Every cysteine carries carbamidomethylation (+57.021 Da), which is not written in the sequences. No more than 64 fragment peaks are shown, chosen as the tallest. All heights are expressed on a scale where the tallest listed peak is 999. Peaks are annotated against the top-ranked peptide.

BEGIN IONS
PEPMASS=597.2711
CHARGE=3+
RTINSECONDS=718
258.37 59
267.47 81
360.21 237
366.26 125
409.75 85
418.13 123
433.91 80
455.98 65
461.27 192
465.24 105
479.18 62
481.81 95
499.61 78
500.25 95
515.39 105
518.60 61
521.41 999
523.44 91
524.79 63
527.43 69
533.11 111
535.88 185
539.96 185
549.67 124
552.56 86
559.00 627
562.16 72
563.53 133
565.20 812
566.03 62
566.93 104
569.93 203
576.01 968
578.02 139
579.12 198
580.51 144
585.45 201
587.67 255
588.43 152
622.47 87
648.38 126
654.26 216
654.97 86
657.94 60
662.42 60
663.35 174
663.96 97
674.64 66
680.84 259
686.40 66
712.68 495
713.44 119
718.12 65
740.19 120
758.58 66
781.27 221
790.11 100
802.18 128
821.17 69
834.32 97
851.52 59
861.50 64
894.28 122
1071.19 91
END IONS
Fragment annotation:
* 533.11 = y4
* 648.38 = y5 +D
* 360.21 = y6 2+ +A
* 834.32 = y7 +D
* 418.13 = y7 2+
* 461.27 = y8 2+ +S
* 663.35 = y11 2+ +QM[Oxidation]E
* 712.68 = y12 2+ +V
* 781.27 = y13 2+ +H
* 521.41 = y13 3+
* 559.00 = y14 3+ +L
* 366.26 = b3 +DLH
* 465.24 = b4 +V
* 740.19 = b6 +QM[Oxidation]
* 851.52 = b7-H2O
* 527.43 = b9-H2O 2+
Peptide matches: {"DLHVQM[Oxidation]ESDADERTK": 0.99}
Calculated mass: 1788.7948 Da; Precursor mass error: -1.9 ppm; Cleavages seen: 10 of 14; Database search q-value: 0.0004; From protein: Trigger factor (tig, A0A2T5ILQ5); Protein positions: 344-358; Order not fixed by the main ion series: Q5-M6, E12-K15

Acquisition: Species: Trichococcus patagoniensis. Sample conditions: strain: DSM 18806T; material: cells; treatment: growth at 30 °C; extract: French press lysate, in-gel tryptic digest; fraction: gel slice a. Digestion: trypsin. Measured on LTQ Orbitrap (CID). Expect fragment mass errors of up to 0.5 m/z.